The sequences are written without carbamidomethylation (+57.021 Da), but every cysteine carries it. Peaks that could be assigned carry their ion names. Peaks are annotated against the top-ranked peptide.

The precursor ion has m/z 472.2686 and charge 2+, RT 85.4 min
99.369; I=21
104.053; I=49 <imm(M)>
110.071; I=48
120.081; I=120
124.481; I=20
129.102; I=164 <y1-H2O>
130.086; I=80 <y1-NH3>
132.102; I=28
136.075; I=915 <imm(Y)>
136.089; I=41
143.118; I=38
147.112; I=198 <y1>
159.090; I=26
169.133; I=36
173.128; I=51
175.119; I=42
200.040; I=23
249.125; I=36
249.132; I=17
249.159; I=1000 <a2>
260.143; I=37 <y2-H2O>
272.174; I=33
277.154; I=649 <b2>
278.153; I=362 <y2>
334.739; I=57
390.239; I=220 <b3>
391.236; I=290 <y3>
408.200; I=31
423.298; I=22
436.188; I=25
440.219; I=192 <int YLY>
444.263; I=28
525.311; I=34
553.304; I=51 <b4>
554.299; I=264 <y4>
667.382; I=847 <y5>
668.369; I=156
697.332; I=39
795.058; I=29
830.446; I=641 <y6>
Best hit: IYLYLMK
Confidence in the match: 0.99
Formula: C47H74N8O10S
Explained intensity: 86%
Order not shown by the fragments: none

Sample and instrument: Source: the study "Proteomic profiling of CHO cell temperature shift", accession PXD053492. Biological source: Cricetulus griseus. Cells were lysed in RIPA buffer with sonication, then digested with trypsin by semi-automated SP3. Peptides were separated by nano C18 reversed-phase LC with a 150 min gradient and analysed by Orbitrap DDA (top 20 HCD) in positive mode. Conditions of this sample: strain: CHO-K1 (monoclonal antibody producing); material: cells; medium: SFM-II; treatment: 37 °C (no shift). Protease used: trypsin. The spectra come from Orbitrap Eclipse, and fragmentation was by HCD.